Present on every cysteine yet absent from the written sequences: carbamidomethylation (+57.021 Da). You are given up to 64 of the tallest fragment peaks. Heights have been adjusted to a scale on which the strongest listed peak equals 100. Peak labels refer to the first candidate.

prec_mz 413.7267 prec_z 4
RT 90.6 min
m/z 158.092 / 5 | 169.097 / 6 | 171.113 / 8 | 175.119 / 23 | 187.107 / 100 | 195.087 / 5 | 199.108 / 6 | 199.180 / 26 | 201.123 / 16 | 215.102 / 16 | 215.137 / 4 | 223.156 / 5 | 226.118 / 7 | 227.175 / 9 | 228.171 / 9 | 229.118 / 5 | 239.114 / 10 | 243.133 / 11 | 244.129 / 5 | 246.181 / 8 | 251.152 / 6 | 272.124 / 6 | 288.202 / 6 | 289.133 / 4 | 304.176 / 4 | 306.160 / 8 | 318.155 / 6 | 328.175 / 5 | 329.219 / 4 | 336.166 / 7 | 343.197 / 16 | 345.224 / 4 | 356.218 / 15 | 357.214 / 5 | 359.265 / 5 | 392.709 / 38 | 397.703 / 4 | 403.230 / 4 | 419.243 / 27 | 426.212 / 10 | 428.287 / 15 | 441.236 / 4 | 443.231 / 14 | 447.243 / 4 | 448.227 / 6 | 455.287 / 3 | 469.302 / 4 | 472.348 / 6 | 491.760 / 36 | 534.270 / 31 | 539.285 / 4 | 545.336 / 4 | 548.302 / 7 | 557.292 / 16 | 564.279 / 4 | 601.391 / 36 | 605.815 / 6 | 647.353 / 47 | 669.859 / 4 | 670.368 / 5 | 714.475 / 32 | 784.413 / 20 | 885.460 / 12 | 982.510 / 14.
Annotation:
- 175.119: y1+ +R
- 306.160: y2+ +M
- 419.243: y3+ +L
- 534.270: y4+ +D
- 647.353: y5+ +L
- 784.413: y6+ +H
- 392.709: y6++
- 885.460: y7+ +T
- 443.231: y7++
- 982.510: y8+ +P
- 491.760: y8++
- 328.175: y8+++
- 548.302: y9++ +L
- 605.815: y10++ +D
- 669.859: y11++ +K
- 215.102: b2+ +DV
- 557.292: b5+ +VKD
- 158.092: y1-NH3+
- 289.133: y2-NH3+
- 539.285: b5-H2O+
- 187.107: a2+
- 171.113: PT-CO internal
- 199.108: PT internal
- 201.123: DL-CO internal
- 223.156: HL-CO internal
- 228.171: VK internal
- 229.118: DL internal
- 239.114: TH internal
- 244.129: KD internal
- 251.152: HL internal
- 318.155: PTH-H2O internal
- 336.166: PTH internal
- 343.197: VKD internal
- 357.214: KDL internal
- 564.279: PTHLD internal
What it could be:
1) DVVKDLPTHLDLMR - 0.99
Mods: none
Share of listed intensity explained: 68%
Cleavages seen: 12 of 13
Protein: Large ribosomal subunit protein bL25 (rplY, Q5LV90)
Protein positions: 85-98
Neutral mass: 1650.878 Da
Order not fixed by the main ion series: D1-V2
Probable second peptide in the scan: ILELLVK, charge 2, m/z 414.28; its peaks: b2+ 227.175, y2+ 246.181, b3+ 356.218, y3+ 359.265, b4+ 469.302, y4+ 472.348, y5+ 601.391, y6+ 714.475

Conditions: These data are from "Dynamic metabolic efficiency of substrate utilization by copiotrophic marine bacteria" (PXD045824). The study's record names Alteromonas macleodii and Ruegeria pomeroyi DSS-3. Sample details: strain: DSS-3; material: cells; medium: glucose + acetate. Proteolysis was carried out with trypsin. Run on Orbitrap Fusion.